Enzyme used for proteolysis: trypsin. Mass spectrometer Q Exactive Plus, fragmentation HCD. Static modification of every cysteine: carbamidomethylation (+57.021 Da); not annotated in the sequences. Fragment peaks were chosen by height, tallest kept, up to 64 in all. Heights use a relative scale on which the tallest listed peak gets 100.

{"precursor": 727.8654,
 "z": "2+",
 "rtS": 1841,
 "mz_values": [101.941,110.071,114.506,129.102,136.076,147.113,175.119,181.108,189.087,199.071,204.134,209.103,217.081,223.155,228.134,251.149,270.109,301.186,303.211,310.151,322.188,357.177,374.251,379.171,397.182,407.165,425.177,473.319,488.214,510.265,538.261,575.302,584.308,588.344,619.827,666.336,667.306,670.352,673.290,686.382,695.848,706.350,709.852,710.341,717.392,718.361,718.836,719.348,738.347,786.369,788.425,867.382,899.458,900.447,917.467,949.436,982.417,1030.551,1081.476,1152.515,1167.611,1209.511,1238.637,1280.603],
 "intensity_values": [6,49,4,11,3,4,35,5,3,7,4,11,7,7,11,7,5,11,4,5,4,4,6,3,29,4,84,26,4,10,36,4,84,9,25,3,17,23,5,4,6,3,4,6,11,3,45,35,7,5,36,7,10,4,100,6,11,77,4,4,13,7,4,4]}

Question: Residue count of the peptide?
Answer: It contains 13 residues.

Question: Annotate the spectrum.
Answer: y1+ = 175.12, y2+ = 303.21, y3+ = 374.25, y4+ = 473.32, y5+ = 588.34, y6+ = 717.39, y7+ = 788.43, y8+ = 917.47, y9+ = 1030.55, y10+ = 1167.61, y10++ = 584.31, y11+ = 1238.64, y11++ = 619.83, y12++ = 670.35, b2+ = 217.08, b4+ = 425.18, b5+ = 538.26, b6+ = 667.31, b7+ = 738.35, b8+ = 867.38, b9+ = 982.42, b10+ = 1081.48, b11+ = 1152.52, b12+ = 1280.60, y8-H2O+ = 899.46, y8-NH3+ = 900.45, y10-H2O++ = 575.30, b2-H2O+ = 199.07, b3-H2O+ = 270.11, b4-H2O+ = 407.17, a2+ = 189.09, a4+ = 397.18, a5+ = 510.27, a7+ = 710.34, precursor-NH3++ = 719.35, internal AH-CO = 181.11, internal AH = 209.10, internal HI-CO = 223.16, internal HI = 251.15, internal TAH = 310.15, internal AHI = 322.19, imm(H) = 110.07

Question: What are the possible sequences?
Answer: DTAHIEAEDVAKR
Reliability: near certain

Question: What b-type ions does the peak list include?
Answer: b2, b4, b5, b6, b7, b8, b9, b10, b11 and b12.

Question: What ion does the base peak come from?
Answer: It is y8+ at m/z 917.467: the last 8 residues (EAEDVAKR), charge 1+.

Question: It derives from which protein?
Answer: Glycine cleavage system P protein (AXG93_1062s1130, A0A176W5Y8), residues 901 to 913.

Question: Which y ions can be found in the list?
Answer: y1, y2, y3, y4, y5, y6, y7, y8, y9, y10, y11 and y12.